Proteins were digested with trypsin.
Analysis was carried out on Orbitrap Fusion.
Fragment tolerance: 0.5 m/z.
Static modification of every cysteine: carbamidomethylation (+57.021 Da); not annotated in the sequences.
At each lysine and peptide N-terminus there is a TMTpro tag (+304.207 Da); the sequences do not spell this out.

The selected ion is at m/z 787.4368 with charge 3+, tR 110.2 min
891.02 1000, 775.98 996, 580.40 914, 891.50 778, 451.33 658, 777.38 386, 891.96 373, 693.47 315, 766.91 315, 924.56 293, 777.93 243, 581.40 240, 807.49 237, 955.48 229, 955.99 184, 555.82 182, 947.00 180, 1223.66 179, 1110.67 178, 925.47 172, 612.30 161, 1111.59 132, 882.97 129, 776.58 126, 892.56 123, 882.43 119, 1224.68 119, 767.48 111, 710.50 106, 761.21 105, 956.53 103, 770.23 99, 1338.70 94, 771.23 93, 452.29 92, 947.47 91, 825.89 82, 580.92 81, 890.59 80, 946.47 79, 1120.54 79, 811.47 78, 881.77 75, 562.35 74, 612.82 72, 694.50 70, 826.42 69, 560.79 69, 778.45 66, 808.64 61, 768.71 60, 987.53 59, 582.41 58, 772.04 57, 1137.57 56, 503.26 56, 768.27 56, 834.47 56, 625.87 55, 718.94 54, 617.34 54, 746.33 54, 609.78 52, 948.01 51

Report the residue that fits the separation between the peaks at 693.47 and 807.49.
The distance between the peaks is 114.02, which fits the residue mass of asparagine (N), 114.04.

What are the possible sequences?
YLETLWLDNTNLEK (0.99)

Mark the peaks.
- 451.33: y1
- 580.40: y2
- 693.47: y3
- 807.49: y4
- 1137.57: y7
- 625.87: y8 2+
- 718.94: y9 2+
- 710.50: b3
- 811.47: b4
- 924.56: b5
- 1110.67: b6
- 555.82: b6 2+
- 1223.66: b7
- 612.30: b7 2+
- 1338.70: b8
- 777.38: b10 2+
- 834.47: b11 2+
- 955.48: b13 2+
- 562.35: y2-H2O
- 946.47: b13-H2O 2+
- 890.59: y12 2+ or y5-H2O
- 452.29: y1 isotope
- 694.50: y3 isotope
- 808.64: y4 isotope
- 925.47: b5 isotope
- 1111.59: b6 isotope
- 1224.68: b7 isotope